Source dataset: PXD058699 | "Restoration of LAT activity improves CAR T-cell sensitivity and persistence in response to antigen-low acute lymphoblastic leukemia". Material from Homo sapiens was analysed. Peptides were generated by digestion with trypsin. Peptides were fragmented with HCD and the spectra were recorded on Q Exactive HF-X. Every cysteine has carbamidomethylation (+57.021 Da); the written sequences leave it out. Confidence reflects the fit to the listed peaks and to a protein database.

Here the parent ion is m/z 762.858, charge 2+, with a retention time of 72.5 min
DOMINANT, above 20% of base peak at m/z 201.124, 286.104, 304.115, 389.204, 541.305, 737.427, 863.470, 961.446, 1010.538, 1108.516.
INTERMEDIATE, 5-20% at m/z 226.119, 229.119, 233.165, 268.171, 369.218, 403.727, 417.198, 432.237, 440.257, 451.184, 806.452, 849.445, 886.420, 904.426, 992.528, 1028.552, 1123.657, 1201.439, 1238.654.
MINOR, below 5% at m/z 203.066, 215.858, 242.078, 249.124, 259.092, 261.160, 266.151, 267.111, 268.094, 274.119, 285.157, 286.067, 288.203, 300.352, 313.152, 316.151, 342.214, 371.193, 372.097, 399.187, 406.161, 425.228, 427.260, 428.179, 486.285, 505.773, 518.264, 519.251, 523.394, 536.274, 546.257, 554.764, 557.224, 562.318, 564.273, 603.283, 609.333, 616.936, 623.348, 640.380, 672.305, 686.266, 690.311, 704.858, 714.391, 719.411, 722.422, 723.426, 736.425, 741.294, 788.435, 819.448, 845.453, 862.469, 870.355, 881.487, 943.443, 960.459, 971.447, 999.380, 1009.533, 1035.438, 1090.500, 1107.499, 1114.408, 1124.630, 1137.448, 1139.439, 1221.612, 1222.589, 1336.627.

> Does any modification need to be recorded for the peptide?
Yes, it has phosphorylation on S7 and a heavy SILAC label on R14.

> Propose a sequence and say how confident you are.
TSDIFGS(+79.97)PVTATSR(+6.02) (99%)

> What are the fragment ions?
{"y9-H3PO4": 863.47, "b3": 304.12, "y10-H3PO4": 1010.54, "y7": 737.43, "b3-H2O": 286.10, "y10": 1108.52, "a4": 389.20, "y5": 541.31, "y9": 961.45, "int VT": 201.12, "b4": 417.20, "y8-H3PO4++": 403.73, "y8-H3PO4": 806.45, "y4": 440.26, "y3": 369.22, "y12-H3PO4": 1238.65, "y2": 268.17, "y9-H3PO4++": 432.24, "int DI": 229.12, "y8": 904.43, "int IF-CO": 233.17, "int SDI": 316.15, "b5-H2O": 546.26, "y10-H3PO4++": 505.77, "y6": 640.38, "b4-H2O": 399.19, "int IF": 261.16, "y10++": 554.76, "a5": 536.27, "b5": 564.27, "b7-H3PO4": 690.31, "y10-H2O": 1090.50, "y7-H2O": 719.41, "y6-NH3": 623.35, "y9-H2O": 943.44, "int SD": 203.07, "int FGS(+79.97)": 372.10, "b6-H2O": 603.28, "y12": 1336.63, "y11-H3PO4++": 562.32}